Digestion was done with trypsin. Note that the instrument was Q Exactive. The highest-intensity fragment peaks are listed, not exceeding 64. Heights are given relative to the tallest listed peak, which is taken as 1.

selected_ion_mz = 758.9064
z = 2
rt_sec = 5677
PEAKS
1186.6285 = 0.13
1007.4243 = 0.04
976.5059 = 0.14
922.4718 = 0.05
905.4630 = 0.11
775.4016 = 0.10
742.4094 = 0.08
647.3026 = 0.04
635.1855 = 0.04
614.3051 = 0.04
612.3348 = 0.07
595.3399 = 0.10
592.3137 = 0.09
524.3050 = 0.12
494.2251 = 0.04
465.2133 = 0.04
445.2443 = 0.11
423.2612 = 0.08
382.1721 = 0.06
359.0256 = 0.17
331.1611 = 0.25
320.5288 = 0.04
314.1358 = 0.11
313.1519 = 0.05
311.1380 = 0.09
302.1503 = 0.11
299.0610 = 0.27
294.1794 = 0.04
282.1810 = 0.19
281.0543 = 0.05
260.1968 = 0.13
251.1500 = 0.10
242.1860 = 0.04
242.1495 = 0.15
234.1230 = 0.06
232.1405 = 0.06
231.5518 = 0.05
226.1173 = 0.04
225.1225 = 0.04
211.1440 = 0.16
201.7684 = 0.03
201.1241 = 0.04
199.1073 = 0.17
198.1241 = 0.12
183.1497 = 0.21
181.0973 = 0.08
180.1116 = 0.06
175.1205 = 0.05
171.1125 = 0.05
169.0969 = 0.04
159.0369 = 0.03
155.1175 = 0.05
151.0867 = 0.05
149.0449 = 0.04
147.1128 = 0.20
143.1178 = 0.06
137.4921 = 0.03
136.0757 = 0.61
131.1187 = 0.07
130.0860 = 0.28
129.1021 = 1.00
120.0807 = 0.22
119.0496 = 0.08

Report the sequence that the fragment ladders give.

For precursor m/z 758.9064 and charge 2+: neutral mass 1515.798 Da.

The y series is read from the C-terminus and starts from water plus a proton (19.018):
y1 147.1128: +128.0950 = K
y2 260.1968: +113.0840 = L/I
y3 423.2612: +163.0644 = Y
y4 524.3050: +101.0438 = T
y5 595.3399: +71.0349 = A
y6 742.4094: +147.0695 = F
y7 905.4630: +163.0536 = Y
y8 976.5059: +71.0429 = A
y10 1186.6285: +210.1226 = a gap, perhaps L/I + P
Spacing between the final y ion and MH+: 330.18 = a stretch that the mass alone does not identify

Series: b; read from: N-terminus; start: a proton (1.007):
b 331.1611: +330.1538 = a stretch that the mass alone does not identify
b 612.3348: +281.1737 = a stretch that the mass alone does not identify
b 775.4016: +163.0668 = Y
b 922.4718: +147.0702 = F

Sequence with mass gaps: [330.1538 Da][210.1226 Da]AYFATYLK. Read L as L or I.

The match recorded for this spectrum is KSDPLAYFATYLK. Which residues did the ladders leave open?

KSD weighs 330.154, for the gap of 330.1538.
PL weighs 210.137, for the gap of 210.1226.
Total: 1515.797 Da calculated, 1515.798 Da from the precursor.

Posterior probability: 99%
Peak labels:
120.0807 immonium F
129.1021 y1-H2O
130.0860 y1-NH3
136.0757 immonium Y
147.1128 y1
183.1497 internal PL-CO
198.1241 b2-H2O
199.1073 b2-NH3
211.1440 internal PL
242.1860 y2-H2O
260.1968 y2
282.1810 internal PLA
311.1380 internal YF
313.1519 b3-H2O
314.1358 b3-NH3
331.1611 b3
423.2612 y3
445.2443 internal PLAY
524.3050 y4
592.3137 internal PLAYF
595.3399 y5
612.3348 b6
742.4094 y6
775.4016 b7
905.4630 y7
922.4718 b8
976.5059 y8
1186.6285 y10